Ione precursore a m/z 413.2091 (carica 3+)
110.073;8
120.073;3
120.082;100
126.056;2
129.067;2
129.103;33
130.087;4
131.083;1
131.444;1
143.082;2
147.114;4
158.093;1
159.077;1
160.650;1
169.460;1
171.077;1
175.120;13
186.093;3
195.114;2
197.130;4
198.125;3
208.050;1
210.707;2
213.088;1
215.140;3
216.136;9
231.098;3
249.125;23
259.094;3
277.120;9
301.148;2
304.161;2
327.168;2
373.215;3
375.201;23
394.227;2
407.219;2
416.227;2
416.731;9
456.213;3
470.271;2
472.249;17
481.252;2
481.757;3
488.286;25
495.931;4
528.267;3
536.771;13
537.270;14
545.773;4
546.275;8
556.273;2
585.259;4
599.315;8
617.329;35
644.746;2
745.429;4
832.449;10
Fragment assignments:
y1 +R	175.12
y2 +E	304.16
y3 +A	375.20
y4 +L	488.29
y5 +E	617.33
y6 +K	745.43
y6 2+	373.22
y7 +S	832.45
y7 2+	416.73
y8 2+ +E	481.25
y9 2+ +E	545.77
b2 +FE	277.12
y1-NH3	158.09
y4-H2O	470.27
y5-H2O	599.32
y8-H2O 2+	472.25
y9-H2O 2+	536.77
a2	249.13
internal SK-H2O	198.13
internal SK	216.14
internal EE-CO	231.10
internal EE	259.09
immonium F	120.08
y8 2+ iso1	481.76
y9-H2O 2+ iso1	537.27
Call: FEESKELAER (0.99)
Modified residues: none; Formula: C53H84N14O20; Explained intensity: 75%; Bond coverage: 9 of 9; Protein's organism: Homo sapiens; Residues the ladder does not order: none

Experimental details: This sample is of Homo sapiens origin. The sample was digested using trypsin. Acquired with HCD fragmentation.